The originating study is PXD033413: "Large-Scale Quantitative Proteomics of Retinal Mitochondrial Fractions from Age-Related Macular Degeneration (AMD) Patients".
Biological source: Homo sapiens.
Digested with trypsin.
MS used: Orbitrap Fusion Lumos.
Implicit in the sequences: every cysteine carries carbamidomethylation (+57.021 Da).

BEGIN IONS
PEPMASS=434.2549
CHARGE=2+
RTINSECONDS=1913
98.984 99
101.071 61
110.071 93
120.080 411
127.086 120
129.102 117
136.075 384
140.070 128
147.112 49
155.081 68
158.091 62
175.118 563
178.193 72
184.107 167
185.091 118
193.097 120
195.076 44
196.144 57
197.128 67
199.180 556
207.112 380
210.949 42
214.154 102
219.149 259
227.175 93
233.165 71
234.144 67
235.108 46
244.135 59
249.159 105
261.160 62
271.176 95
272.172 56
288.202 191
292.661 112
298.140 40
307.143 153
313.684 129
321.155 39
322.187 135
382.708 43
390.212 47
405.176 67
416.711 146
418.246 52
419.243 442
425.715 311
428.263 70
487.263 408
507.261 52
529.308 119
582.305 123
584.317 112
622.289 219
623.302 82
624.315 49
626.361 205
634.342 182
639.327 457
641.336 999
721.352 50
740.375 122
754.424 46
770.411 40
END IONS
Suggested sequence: LIGPPSAGR
Confidence in the match: almost certain, 99%
Formula: C38H66N12O11
Matched intensity: 31%
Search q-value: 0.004
Protein: Monocarboxylate transporter 3 (SLC16A8, O95907)
Location: 393-401
Observed mass: 866.495 Da
Cleavage: one end was not made by the enzyme
Annotated peaks: y1-NH3 = 158.091, y1 = 175.118, a2 = 199.180, b2 = 227.175, y5++ = 244.135, y6++ = 292.661, y4 = 390.212, y5 = 487.263, y6 = 584.317, y7-NH3 = 624.315, y7 = 641.336, y8 = 754.424